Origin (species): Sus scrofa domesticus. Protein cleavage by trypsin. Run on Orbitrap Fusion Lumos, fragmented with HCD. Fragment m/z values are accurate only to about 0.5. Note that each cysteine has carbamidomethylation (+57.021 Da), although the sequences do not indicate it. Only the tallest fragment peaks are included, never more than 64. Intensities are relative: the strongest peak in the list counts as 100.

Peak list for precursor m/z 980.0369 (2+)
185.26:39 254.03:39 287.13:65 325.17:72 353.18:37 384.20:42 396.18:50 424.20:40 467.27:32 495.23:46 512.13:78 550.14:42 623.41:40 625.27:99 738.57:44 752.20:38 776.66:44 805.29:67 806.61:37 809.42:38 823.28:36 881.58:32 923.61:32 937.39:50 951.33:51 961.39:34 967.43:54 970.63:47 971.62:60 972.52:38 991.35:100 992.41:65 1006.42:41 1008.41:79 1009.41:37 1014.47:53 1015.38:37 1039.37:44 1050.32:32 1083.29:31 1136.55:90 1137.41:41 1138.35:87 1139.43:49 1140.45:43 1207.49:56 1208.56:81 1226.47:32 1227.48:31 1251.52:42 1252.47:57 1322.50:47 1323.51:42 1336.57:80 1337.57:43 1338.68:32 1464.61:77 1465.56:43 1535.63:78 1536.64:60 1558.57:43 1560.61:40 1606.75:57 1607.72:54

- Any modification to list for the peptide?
  Yes, as follows: a heavy SILAC label on R19.

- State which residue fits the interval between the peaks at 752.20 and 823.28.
  They sit 71.08 apart, and that matches alanine (A) (residue mass 71.04).

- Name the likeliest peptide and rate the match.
  GPVVAAQEAQAQAILQQAR[+10.0083], probability 0.99

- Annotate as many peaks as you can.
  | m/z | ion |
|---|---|
| 254.03 | b3 |
| 353.18 | b4 |
| 384.20 | y3 |
| 424.20 | b5 |
| 495.23 | b6 |
| 512.13 | y4 |
| 625.27 | y5 |
| 752.20 | b8 |
| 805.29 | b9-H2O |
| 809.42 | y7 |
| 823.28 | b9 |
| 937.39 | y8 |
| 951.33 | b10 |
| 970.63 | prec-H2O++ |
| 1008.41 | y9 |
| 1009.41 | y9 M+1 |
| 1136.55 | y10 |
| 1137.41 | y10 M+1 |
| 1207.49 | y11 |
| 1336.57 | y12 |
| 1337.57 | y12 M+1 |
| 1464.61 | y13 |
| 1465.56 | y13 M+1 |
| 1535.63 | y14 |
| 1536.64 | y14 M+1 |
| 1606.75 | y15 |
| 1607.72 | y15 M+1 |

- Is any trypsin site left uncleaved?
  No site was missed.

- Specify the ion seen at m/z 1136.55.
  That's y10 at m/z 1136.55, in other words the last 10 residues (QAQAILQQAR), charge 1+.

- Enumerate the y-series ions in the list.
  y3, y4, y5, y7, y8, y9, y10, y11, y12, y13, y14 and y15.

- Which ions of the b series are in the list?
  b3, b4, b5, b6, b8, b9 and b10.